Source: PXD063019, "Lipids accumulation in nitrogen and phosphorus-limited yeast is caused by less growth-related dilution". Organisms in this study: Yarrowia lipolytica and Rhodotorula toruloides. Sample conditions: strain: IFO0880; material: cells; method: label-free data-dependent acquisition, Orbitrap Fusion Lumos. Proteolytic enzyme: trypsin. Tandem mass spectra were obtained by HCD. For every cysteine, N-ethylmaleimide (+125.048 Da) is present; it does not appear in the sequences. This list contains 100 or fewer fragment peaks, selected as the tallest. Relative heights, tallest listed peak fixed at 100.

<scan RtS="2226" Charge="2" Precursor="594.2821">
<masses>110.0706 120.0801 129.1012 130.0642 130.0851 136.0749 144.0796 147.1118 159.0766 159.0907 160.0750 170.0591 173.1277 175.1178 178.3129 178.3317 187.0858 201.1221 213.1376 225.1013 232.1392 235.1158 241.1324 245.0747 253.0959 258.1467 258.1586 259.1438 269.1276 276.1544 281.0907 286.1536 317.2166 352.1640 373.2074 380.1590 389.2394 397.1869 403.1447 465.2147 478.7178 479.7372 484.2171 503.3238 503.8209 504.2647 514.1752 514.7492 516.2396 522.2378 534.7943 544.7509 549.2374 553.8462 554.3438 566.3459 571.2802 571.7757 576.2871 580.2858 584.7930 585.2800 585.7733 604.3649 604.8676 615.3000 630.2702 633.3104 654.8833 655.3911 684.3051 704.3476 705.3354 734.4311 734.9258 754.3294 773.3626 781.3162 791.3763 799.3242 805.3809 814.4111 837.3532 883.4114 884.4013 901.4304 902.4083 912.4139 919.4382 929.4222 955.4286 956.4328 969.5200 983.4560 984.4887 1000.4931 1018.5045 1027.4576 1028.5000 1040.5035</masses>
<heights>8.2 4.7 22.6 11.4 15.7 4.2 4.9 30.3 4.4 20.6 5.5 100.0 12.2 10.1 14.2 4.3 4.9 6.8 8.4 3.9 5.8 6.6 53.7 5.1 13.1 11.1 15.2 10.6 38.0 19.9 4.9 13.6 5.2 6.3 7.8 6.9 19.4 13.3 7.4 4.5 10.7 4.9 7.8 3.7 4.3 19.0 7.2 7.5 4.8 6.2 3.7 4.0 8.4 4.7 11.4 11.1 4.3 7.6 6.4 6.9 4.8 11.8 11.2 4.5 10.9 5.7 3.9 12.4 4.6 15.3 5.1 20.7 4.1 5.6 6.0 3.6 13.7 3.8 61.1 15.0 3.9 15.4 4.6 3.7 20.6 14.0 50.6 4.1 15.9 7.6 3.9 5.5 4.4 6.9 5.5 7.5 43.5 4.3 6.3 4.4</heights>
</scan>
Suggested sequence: unidentified
Observed mass: 1186.550 Da